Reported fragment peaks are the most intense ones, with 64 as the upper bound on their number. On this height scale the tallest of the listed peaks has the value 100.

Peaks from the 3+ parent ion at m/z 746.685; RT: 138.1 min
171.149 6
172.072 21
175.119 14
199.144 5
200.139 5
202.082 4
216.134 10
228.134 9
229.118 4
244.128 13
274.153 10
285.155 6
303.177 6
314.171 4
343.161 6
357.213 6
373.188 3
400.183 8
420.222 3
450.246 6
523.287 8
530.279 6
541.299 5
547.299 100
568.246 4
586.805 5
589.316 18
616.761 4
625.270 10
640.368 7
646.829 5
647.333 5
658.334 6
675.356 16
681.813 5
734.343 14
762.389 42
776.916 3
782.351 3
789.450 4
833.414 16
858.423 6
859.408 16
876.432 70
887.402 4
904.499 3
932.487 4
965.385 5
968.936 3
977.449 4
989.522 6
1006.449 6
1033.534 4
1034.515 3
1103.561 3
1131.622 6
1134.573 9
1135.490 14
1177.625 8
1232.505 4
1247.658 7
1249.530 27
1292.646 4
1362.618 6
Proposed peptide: [+57.0215]-GGLDFTKDDENINSQPFQR (prob. 0.70)
Annotated peaks: b2 172.072, y1 175.119, internal NI-CO 200.139, internal NS 202.082, internal KD-CO 216.134, internal NI 228.134, internal LD 229.118, internal KD 244.128, y4^2+ 274.153, b3 285.155, y2 303.177, y6-NH3^2+ 373.188, b4 400.183, y3 450.246, y4 547.299, b10^2+ 568.246, b11-NH3^2+ 616.761, b11^2+ 625.270, y5-NH3 658.334, y5 675.356, b12^2+ 681.813, y6 762.389, b14^2+ 782.351, y7-H2O 858.423, y7-NH3 859.408, y7 876.432, y16-NH3^2+ 968.936, y16^2+ 977.449, y8 989.522, b9 1006.449, y9 1103.561, b10 1135.490, b11-NH3 1232.505, b11 1249.530, b12 1362.618

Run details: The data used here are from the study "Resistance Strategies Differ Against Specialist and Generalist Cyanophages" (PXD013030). Sample details: organism: Synechococcus; treatment: cyanophage infection. Peptides were produced with trypsin as the protease. Data were collected with HCD fragmentation on Q Exactive.